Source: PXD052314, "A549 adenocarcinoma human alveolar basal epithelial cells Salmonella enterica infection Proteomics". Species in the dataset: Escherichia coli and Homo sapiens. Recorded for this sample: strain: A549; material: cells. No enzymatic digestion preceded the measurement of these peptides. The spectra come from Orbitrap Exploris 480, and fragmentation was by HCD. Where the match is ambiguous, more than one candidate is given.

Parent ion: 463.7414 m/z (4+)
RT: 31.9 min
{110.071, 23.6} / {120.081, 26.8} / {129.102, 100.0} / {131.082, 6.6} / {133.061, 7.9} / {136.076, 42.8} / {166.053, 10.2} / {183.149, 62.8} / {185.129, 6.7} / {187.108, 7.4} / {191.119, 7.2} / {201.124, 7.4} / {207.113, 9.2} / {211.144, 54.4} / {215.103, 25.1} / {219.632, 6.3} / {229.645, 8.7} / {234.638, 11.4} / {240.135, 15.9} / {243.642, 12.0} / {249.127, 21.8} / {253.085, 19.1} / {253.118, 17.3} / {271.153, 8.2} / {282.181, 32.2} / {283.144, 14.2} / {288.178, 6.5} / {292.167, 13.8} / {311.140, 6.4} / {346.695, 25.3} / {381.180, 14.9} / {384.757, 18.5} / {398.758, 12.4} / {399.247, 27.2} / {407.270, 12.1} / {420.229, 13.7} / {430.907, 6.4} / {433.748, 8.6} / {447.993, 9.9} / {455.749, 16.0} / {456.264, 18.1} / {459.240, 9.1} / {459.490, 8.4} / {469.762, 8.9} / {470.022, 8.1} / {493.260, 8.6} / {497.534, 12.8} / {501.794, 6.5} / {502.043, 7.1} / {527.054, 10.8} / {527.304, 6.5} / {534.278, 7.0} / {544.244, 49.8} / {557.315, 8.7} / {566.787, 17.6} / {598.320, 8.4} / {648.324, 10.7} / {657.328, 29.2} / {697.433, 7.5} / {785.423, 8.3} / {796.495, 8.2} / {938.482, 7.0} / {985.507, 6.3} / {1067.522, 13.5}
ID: RNKSAYFAEKLYKSM(+15.99)
Assignment confidence: high
Mass error: +0.9 ppm
Backbone bonds with an ion: 13 of 14
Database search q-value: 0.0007
Protein: Annexin A4 (ANXA4, P09525)
Species: Homo sapiens
Residues whose order the peaks leave open: R1-N2
Assignments: y1 at 166.05; y2 at 253.09; y3 at 381.18; y4 at 544.24; y5 at 657.33; y6 at 785.42; y8 at 985.51; y8^2+ at 493.26; y9^2+ at 566.79; y10^2+ at 648.32; b2 at 271.15; b3 at 399.25; b4^2+ at 243.64; b5 at 557.32; b8 at 938.48; b9 at 1067.52; b9^2+ at 534.28; b10^2+ at 598.32; b3-H2O^2+ at 191.12; b4-H2O^2+ at 234.64; prec-H2O^4+ at 459.24; prec-NH3^4+ at 459.49; F immonium at 120.08; Y immonium at 136.08